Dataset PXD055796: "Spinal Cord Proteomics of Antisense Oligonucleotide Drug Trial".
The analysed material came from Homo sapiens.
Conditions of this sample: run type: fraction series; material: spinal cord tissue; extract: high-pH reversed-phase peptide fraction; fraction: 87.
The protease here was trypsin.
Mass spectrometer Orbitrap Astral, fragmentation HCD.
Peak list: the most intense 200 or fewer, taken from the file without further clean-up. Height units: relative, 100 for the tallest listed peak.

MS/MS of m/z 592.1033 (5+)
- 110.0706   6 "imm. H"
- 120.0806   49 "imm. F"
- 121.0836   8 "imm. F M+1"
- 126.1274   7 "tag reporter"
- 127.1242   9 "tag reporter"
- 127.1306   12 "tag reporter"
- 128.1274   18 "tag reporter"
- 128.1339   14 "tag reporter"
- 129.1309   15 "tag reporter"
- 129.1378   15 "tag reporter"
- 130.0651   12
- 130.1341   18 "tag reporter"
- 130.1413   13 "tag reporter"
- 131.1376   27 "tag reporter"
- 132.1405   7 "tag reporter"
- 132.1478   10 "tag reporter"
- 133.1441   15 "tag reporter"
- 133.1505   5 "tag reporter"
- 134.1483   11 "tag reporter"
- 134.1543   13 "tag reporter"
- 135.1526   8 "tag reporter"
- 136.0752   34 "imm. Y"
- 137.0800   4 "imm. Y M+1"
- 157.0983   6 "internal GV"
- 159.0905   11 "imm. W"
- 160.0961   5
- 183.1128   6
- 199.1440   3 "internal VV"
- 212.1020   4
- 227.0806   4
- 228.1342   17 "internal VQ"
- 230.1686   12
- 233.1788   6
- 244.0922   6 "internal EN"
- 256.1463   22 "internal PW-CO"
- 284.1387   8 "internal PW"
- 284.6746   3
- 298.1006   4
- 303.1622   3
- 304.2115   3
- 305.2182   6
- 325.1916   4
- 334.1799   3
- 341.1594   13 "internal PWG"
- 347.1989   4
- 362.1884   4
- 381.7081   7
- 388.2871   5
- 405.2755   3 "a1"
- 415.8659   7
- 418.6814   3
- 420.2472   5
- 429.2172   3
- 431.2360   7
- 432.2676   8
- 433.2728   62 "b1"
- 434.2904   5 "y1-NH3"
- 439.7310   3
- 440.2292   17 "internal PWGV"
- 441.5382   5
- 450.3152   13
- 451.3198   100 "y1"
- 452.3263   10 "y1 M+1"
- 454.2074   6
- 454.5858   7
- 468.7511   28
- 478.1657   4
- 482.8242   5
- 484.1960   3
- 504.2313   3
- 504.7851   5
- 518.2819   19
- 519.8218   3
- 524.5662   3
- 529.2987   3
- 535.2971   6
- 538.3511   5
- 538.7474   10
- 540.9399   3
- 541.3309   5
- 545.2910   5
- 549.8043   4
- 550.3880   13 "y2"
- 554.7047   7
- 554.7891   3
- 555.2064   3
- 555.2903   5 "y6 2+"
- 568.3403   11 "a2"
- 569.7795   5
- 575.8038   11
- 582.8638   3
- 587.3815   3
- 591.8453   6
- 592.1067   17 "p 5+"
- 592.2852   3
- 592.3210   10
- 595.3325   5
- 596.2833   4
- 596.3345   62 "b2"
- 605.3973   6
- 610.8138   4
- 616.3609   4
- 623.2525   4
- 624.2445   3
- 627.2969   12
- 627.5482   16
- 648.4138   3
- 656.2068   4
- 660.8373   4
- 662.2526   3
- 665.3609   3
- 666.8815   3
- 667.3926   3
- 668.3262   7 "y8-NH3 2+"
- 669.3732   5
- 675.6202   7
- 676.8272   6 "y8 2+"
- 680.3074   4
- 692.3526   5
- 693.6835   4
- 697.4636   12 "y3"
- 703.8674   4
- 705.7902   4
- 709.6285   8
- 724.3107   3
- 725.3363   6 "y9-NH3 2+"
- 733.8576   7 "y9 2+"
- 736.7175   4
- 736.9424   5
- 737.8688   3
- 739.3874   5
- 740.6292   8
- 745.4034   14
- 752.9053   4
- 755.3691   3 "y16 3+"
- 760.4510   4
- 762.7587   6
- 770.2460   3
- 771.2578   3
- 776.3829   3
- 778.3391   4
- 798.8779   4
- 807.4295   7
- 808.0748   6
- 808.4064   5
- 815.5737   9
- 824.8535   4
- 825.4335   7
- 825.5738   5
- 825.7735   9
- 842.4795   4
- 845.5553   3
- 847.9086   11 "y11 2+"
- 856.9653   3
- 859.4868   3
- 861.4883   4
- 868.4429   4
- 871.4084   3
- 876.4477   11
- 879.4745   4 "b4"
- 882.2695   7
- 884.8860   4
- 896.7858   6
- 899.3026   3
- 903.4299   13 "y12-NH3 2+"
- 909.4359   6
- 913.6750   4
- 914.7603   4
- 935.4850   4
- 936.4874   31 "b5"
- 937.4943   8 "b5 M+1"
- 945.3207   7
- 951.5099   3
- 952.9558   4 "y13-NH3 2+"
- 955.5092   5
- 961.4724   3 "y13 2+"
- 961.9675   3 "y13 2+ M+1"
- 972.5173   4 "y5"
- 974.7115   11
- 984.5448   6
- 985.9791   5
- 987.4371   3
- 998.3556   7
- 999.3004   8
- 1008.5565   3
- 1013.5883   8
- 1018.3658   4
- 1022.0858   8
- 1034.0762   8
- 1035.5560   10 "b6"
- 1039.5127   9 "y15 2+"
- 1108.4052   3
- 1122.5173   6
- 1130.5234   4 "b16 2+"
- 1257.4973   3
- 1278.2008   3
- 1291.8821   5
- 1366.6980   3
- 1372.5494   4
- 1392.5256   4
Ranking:
- [TMTpro]-QYPWGVVQVENENHC[Carbamidomethyl]DFVK[TMTpro] (confident)
Elemental formula: C121[13C]14H200N30[15N]4O38S | Precursor mass error: -1.1 ppm | Matched intensity: 53% | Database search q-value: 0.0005 | Residues the ladder does not order: V7-Q8, V9-E10, E12-N13, C15-D16